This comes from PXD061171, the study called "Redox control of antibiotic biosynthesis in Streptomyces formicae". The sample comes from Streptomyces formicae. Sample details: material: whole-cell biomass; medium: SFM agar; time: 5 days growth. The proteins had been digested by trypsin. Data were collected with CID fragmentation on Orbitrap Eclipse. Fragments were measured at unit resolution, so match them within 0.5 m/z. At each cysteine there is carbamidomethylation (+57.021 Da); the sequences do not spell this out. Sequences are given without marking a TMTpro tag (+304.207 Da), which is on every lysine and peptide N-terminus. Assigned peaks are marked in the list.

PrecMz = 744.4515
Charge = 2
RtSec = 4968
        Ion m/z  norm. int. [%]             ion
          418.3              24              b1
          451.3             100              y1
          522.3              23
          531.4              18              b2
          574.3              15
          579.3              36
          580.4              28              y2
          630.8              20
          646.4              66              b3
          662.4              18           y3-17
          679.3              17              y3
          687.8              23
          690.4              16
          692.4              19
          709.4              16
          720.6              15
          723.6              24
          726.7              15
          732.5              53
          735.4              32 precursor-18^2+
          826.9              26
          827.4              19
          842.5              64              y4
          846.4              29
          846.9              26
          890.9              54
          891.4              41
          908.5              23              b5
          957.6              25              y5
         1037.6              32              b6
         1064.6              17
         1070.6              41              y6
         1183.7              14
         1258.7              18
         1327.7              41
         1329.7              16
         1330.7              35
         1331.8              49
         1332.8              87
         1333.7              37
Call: LLDYVEK
Match probability: 99%
Modifications: only the fixed ones
Chemical formula: C57[13C]14H116N10[15N]4O19
Intensity explained: 38%
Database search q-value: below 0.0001
Source protein: Uncharacterized protein (KY5_4213, A0A291QBZ8)
Residues: 340-346
Measured neutral mass: 1486.888 Da